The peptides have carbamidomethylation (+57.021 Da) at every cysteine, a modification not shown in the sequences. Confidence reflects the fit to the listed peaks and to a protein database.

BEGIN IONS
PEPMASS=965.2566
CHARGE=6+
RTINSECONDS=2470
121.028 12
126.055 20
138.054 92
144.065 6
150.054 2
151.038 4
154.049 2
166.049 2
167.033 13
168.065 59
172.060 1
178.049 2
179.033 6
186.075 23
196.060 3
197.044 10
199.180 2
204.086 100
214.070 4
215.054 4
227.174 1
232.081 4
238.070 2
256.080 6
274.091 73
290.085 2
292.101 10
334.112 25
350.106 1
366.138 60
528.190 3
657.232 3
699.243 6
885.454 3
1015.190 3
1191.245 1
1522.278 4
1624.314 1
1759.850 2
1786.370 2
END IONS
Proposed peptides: none found

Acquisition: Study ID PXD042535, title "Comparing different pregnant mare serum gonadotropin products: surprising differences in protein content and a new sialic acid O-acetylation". Source species: Equus caballus. Sample conditions: material: pregnant mare serum gonadotropin product; product: company A. Proteins were subjected to digestion with trypsin. Measured on Q Exactive.